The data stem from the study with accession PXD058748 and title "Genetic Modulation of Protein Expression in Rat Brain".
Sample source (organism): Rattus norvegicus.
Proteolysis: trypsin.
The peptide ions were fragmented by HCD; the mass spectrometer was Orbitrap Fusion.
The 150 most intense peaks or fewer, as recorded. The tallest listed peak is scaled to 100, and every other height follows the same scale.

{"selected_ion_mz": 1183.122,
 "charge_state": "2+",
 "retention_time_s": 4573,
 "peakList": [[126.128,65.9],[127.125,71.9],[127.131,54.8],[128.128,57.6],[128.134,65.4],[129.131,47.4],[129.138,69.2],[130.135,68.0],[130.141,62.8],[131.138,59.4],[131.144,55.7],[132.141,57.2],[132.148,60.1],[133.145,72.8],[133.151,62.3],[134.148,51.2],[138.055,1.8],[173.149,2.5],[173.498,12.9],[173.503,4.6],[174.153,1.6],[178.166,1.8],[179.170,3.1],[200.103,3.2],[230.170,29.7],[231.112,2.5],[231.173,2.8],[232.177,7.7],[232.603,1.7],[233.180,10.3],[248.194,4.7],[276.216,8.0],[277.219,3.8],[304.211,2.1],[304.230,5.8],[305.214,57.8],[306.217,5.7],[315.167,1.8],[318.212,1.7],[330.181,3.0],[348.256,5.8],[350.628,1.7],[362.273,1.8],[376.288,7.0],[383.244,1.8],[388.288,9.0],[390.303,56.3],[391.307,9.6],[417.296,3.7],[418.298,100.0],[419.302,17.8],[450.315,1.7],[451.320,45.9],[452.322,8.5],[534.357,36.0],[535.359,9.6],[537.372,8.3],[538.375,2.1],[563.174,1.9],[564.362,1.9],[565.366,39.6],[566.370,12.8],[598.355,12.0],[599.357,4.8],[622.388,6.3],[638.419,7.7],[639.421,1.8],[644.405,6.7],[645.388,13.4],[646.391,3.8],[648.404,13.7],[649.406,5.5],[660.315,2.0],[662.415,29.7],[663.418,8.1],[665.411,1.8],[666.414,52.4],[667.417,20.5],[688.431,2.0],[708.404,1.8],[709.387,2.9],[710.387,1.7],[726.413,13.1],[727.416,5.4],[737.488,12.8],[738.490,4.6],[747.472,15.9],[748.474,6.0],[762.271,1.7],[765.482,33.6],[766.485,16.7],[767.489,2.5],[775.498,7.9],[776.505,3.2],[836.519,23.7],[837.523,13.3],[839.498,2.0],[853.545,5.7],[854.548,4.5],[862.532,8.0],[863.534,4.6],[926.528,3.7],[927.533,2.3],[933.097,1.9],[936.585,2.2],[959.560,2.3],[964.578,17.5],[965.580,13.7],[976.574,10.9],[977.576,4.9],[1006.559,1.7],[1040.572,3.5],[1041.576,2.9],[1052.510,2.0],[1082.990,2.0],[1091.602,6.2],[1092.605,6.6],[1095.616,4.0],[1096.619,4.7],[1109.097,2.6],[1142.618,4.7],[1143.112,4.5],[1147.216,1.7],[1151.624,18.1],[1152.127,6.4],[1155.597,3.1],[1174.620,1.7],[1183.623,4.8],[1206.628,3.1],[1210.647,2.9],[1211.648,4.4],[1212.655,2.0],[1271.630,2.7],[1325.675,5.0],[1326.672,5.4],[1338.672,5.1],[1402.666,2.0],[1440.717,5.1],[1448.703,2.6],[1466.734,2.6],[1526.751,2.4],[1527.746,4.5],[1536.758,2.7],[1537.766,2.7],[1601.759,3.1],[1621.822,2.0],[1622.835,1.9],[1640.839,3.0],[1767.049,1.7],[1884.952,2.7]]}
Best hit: (tmtpro)-IFTVAQMDDNSIQM(ox)K(tmtpro)
Chance of being right: 0.99
Chemical formula: C90[13C]14H171N21[15N]4O32S2; Backbone bonds with an ion: 14 of 14; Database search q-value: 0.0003; Residues the ladder does not order: none
Explained peaks: 126.13 [reporter] | 127.13 [reporter] | 127.13 [reporter] | 128.13 [reporter] | 128.13 [reporter] | 129.13 [reporter] | 129.14 [reporter] | 130.14 [reporter] | 130.14 [reporter] | 131.14 [reporter] | 131.14 [reporter] | 132.14 [reporter] | 132.15 [reporter] | 133.15 [reporter] | 133.15 [reporter] | 134.15 [reporter] | 200.10 [int(AQ)] | 305.21 [cleaved tag] | 306.22 [cleaved tag+i] | 315.17 [int(NSI)] | 390.30 [a1] | 391.31 [a1+i] | 418.30 [b1] | 419.30 [b1+i] | 451.32 [y1] | 452.32 [y1+i] | 534.36 [y2-CH4SO] | 535.36 [y2-CH4SO+i] | 537.37 [a2] | 538.38 [a2+i] | 565.37 [b2] | 566.37 [b2+i] | 598.36 [y2] | 599.36 [y2+i] | 638.42 [a3] | 639.42 [a3+i] | 648.40 [b3-H2O] | 649.41 [b3-H2O+i] | 662.42 [y3-CH4SO] | 663.42 [y3-CH4SO+i] | 666.41 [b3] | 667.42 [b3+i] | 708.40 [y3-H2O] | 709.39 [y3-NH3] | 710.39 [y3-NH3+i] | 726.41 [y3] | 727.42 [y3+i] | 737.49 [a4] | 738.49 [a4+i] | 747.47 [b4-H2O] | 748.47 [b4-H2O+i] | 765.48 [b4] | 766.49 [b4+i] | 767.49 [b4+2i] | 775.50 [y4-CH4SO] | 776.51 [y4-CH4SO+i] | 836.52 [b5] | 837.52 [b5+i] | 839.50 [y4] | 862.53 [y5-CH4SO] | 863.53 [y5-CH4SO+i] | 926.53 [y5] | 927.53 [y5+i] | 936.59 [a6] | 964.58 [b6] | 965.58 [b6+i] | 976.57 [y6-CH4SO] | 977.58 [y6-CH4SO+i] | 1040.57 [y6] | 1041.58 [y6+i] | 1091.60 [y7-CH4SO] | 1092.61 [y7-CH4SO+i] | 1095.62 [b7] | 1096.62 [b7+i] | 1155.60 [y7] | 1206.63 [y8-CH4SO] | 1210.65 [b8] | 1325.68 [b9] | 1326.67 [b9+i] | 1526.75 [b11] | 1536.76 [y11-CH4SO] | 1537.77 [y11-CH4SO+i] | 1621.82 [b12-H2O] | 1622.84 [b12-H2O+i]